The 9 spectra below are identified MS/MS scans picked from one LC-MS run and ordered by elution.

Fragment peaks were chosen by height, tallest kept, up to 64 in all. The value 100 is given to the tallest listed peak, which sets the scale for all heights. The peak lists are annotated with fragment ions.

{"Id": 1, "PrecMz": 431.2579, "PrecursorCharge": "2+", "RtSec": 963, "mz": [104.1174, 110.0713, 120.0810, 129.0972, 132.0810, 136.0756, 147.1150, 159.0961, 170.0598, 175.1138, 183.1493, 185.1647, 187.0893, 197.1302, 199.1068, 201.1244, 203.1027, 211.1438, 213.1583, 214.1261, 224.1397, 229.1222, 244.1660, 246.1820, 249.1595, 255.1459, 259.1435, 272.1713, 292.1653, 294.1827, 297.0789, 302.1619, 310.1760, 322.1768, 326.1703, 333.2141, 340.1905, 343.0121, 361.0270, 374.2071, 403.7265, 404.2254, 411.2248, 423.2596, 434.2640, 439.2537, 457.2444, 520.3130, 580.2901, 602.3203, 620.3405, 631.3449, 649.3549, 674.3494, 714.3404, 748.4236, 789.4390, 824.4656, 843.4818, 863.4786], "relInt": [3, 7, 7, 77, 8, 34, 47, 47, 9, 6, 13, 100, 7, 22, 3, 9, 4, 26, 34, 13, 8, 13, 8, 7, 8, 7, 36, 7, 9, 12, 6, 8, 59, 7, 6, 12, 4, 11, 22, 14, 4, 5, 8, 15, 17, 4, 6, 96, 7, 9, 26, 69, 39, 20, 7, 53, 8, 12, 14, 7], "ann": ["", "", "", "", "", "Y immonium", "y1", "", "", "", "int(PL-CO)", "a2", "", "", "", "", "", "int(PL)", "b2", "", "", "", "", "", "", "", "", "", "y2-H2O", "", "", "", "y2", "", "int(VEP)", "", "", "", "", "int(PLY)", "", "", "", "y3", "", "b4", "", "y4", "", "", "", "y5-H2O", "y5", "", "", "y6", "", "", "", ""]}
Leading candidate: IVEPLYK
Assignment confidence: 0.99
Modifications: none | Monoisotopic mass: 860.5008 Da | Intensity explained: 53%

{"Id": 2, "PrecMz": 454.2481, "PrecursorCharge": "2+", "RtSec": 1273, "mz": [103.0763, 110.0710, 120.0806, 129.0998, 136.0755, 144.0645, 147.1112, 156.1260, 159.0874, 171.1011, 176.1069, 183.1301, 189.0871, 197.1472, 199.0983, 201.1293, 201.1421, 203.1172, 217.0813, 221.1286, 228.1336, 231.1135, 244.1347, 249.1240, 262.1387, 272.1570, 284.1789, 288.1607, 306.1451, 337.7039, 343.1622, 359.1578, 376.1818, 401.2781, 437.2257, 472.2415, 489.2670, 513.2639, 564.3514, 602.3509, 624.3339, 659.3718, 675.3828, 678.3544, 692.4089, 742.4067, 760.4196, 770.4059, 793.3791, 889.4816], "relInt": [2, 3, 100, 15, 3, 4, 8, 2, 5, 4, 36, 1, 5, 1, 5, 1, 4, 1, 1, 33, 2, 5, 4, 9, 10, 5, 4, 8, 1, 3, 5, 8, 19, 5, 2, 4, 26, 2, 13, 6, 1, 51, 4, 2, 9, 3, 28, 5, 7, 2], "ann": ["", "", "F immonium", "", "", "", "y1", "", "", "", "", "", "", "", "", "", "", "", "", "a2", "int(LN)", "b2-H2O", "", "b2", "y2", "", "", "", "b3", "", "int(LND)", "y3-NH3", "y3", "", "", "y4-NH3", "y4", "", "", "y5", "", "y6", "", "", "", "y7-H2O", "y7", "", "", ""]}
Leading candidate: FTGILNDK
Assignment confidence: 0.99
Modifications: none | Monoisotopic mass: 906.4811 Da | Intensity explained: 65%

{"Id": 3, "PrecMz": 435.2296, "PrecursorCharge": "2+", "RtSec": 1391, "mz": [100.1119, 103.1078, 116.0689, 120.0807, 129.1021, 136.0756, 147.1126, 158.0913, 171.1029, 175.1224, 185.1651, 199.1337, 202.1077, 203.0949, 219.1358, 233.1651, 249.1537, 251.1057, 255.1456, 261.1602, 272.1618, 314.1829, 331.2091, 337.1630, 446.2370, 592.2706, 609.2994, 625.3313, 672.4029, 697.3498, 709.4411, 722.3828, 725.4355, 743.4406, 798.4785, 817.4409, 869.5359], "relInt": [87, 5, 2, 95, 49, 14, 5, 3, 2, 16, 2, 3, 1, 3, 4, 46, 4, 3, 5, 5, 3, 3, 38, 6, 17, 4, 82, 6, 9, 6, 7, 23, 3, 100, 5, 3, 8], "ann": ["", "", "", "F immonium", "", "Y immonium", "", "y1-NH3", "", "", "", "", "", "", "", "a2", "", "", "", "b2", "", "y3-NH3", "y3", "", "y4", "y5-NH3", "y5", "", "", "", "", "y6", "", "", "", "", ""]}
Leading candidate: FLYDGVR
Assignment confidence: 0.99
Modifications: none | Monoisotopic mass: 868.4443 Da | Intensity explained: 49%

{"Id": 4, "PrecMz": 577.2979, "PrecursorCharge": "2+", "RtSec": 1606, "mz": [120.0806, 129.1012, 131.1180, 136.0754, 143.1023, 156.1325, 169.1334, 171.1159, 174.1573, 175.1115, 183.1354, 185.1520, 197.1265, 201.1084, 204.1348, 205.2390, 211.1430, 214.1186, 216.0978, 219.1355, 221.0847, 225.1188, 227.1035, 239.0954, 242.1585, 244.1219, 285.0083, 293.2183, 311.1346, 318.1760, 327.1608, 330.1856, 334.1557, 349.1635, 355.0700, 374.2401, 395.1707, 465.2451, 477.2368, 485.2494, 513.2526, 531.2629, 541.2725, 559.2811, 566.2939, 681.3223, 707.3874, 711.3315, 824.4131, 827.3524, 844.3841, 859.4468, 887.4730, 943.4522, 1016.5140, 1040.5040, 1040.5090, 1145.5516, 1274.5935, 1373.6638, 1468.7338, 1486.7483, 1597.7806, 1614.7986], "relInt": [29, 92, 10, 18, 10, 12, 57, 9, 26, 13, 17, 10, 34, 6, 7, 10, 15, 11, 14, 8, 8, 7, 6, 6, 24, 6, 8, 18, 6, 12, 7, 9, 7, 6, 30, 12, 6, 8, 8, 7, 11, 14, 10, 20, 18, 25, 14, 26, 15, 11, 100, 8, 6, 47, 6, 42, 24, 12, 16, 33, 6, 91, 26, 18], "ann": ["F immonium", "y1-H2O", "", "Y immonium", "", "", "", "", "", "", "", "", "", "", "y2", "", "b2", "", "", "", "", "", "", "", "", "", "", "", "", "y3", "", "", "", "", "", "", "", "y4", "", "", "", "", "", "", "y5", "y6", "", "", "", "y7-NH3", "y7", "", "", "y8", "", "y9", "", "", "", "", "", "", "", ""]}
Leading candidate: IPVYDTFNGK
Assignment confidence: 0.99
Modifications: none | Monoisotopic mass: 1152.5815 Da | Intensity explained: 35%

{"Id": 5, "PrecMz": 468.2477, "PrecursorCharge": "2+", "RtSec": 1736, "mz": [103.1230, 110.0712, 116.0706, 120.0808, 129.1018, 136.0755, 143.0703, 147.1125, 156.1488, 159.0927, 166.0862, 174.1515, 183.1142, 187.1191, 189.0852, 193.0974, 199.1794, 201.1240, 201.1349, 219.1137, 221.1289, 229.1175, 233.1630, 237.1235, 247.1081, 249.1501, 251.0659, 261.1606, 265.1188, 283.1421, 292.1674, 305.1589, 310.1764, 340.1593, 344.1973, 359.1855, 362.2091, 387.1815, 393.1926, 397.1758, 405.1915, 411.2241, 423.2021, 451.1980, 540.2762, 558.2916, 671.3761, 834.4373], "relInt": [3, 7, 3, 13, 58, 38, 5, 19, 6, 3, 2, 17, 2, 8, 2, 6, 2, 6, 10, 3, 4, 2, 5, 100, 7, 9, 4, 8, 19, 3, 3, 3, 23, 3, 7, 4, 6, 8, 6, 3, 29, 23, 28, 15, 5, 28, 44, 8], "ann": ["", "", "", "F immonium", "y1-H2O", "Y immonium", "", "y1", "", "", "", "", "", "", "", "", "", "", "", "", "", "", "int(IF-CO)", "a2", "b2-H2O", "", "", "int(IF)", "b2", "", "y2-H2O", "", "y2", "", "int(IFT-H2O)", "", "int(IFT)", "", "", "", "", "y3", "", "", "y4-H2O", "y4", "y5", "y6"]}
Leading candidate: TYIFTYK
Assignment confidence: 0.99
Modifications: none | Monoisotopic mass: 934.4800 Da | Intensity explained: 67%

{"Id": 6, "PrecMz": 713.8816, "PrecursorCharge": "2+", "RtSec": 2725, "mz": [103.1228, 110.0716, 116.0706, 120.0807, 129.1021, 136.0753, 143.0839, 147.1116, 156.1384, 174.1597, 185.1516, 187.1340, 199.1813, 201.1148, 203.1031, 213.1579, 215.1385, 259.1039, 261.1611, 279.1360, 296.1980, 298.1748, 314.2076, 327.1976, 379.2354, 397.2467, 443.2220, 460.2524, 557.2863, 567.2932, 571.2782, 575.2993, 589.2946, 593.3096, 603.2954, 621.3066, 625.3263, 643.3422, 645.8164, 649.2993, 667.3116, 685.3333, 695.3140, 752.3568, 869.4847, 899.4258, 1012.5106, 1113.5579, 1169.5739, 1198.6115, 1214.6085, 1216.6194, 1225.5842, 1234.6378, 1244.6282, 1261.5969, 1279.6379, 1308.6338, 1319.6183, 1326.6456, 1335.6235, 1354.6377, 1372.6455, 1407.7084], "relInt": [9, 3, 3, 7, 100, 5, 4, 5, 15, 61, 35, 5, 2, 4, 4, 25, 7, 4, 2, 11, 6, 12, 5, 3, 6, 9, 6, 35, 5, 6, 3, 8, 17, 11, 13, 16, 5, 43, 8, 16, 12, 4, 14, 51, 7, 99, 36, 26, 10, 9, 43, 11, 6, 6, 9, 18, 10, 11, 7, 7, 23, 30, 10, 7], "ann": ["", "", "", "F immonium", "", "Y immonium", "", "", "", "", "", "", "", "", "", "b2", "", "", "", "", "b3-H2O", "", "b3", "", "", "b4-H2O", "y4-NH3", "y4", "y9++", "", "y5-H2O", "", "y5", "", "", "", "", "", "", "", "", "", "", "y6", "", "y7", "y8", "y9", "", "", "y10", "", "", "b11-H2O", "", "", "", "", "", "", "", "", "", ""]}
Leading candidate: VLTTLFYEPSTR
Assignment confidence: 0.99
Modifications: none | Monoisotopic mass: 1425.7504 Da | Intensity explained: 38%

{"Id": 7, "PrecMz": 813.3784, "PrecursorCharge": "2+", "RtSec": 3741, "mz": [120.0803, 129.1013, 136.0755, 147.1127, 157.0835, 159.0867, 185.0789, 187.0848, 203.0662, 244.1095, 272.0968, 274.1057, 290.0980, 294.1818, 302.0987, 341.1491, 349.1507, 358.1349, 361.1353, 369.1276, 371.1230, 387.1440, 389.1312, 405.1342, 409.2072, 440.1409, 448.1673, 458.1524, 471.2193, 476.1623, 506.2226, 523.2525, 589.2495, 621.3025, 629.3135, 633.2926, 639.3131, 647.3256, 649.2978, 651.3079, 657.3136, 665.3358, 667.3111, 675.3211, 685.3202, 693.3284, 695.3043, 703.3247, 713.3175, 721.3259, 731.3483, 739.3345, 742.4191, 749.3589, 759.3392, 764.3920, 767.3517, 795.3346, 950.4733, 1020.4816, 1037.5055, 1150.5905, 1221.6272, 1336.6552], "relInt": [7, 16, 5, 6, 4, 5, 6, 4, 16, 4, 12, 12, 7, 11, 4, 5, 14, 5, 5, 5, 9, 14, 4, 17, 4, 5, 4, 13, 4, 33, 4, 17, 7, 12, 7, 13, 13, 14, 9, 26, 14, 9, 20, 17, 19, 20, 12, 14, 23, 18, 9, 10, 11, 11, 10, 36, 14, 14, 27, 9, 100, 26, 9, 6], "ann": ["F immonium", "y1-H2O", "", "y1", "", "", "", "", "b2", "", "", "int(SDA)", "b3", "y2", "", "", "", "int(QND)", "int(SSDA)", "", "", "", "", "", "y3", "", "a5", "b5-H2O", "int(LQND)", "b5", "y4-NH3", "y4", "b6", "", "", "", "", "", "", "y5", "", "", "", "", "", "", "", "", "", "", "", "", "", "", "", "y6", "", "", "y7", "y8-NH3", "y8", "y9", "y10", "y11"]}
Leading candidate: DSSDAISWLQNDFK
Assignment confidence: 0.99
Modifications: none | Monoisotopic mass: 1624.7369 Da | Intensity explained: 49%

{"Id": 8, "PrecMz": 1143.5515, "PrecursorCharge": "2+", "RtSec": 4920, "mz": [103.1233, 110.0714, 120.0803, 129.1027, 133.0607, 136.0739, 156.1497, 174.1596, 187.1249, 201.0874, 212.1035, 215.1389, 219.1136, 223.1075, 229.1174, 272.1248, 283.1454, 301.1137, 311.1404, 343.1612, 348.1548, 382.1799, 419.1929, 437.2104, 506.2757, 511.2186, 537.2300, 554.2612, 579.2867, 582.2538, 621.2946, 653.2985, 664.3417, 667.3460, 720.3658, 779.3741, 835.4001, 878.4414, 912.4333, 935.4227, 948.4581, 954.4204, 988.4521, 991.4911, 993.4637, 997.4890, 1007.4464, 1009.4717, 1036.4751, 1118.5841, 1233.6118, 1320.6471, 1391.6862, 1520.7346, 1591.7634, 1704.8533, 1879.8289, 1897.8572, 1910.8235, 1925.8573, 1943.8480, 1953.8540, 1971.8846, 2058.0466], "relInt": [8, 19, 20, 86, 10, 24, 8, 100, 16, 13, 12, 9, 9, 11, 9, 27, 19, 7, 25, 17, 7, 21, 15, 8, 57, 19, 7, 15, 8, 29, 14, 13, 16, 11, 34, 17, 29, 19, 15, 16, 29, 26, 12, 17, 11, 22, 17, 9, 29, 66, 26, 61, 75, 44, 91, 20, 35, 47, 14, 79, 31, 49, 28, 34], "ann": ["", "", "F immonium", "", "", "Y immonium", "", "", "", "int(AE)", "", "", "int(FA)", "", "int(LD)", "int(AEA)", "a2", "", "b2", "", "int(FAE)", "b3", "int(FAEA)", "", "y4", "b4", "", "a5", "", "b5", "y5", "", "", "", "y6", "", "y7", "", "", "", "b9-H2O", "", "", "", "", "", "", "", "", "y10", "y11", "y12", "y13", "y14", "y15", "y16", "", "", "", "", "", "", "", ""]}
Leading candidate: YFAEAIAEASDGLLDVDSPFR
Assignment confidence: 0.99
Modifications: none | Monoisotopic mass: 2285.0852 Da | Intensity explained: 47%

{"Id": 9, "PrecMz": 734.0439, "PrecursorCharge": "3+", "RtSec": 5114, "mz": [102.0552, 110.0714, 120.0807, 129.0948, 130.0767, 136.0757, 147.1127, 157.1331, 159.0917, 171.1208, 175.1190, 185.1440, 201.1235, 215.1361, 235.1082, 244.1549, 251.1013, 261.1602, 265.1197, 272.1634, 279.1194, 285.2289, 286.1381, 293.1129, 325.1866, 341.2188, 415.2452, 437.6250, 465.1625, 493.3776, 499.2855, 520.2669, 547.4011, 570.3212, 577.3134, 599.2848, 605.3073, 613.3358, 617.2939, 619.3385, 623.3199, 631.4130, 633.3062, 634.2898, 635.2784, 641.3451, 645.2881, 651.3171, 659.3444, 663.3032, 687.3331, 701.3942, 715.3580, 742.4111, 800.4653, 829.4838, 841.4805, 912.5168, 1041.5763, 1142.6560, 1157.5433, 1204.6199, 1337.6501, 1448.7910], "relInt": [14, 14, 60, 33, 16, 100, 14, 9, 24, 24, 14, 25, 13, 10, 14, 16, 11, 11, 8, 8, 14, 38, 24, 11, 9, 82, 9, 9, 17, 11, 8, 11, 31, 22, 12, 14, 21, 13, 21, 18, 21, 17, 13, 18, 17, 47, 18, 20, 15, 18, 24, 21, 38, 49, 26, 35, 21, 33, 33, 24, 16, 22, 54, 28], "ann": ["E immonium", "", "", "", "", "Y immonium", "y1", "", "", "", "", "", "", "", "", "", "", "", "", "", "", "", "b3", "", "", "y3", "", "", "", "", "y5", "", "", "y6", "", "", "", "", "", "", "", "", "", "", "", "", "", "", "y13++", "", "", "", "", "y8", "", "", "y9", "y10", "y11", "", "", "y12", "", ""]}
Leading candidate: GLDYYTGLIYEAVTAASAPPK
Assignment confidence: 0.90
Could also be: GLDYYTGIIYEAVTAASAPPK, 0.05
Mass alone cannot separate the I and L versions.
Modifications: none | Monoisotopic mass: 2199.1100 Da | Intensity explained: 30%

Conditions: Protein digestion was performed with trypsin.